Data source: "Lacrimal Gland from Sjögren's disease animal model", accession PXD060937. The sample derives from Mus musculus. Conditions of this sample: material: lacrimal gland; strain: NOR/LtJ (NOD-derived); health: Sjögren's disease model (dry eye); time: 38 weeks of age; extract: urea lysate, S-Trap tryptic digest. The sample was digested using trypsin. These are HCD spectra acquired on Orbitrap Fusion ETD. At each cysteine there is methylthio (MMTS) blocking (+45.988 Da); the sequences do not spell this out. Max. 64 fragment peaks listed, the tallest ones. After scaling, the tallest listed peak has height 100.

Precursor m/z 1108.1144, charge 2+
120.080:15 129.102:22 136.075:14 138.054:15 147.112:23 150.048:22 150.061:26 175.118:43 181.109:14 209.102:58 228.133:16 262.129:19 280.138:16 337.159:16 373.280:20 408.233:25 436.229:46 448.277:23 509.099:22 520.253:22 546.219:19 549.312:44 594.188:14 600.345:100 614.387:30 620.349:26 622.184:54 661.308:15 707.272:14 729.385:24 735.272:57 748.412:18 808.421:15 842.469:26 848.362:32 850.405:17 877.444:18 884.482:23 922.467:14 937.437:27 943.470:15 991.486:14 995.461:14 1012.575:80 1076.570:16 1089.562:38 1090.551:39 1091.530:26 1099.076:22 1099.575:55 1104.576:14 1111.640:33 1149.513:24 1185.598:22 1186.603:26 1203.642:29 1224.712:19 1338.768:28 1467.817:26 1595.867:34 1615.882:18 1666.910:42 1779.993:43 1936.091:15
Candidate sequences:
* HAAGVLAQENLVGLLEPINTR (confidence 0.99)
Mods: none
Chemical formula: C97H163N29O30
Calculated mass: 2214.2121 Da
From protein: Putative hydroxypyruvate isomerase (Hyi, Q8R1F5)
Location: 135-155
Protein's organism: Mus musculus
Measured neutral mass: 2214.214 Da
Peak assignments: 175.118: y1, 181.109: a2, 209.102: b2, 228.133: int NL, 262.129: b3-H2O, 280.138: b3, 337.159: b4, 408.233: a5, 436.229: b5, 549.312: b6, 600.345: y5, 620.349: b7, 729.385: y6, 748.412: b8, 842.469: y7, 877.444: b9, 991.486: b10, 1012.575: y9, 1104.576: b11, 1111.640: y10, 1186.603: b12-NH3, 1203.642: b12, 1224.712: y11, 1338.768: y12, 1467.817: y13, 1595.867: y14, 1615.882: b16, 1666.910: y15, 1779.993: y16, 1936.091: y18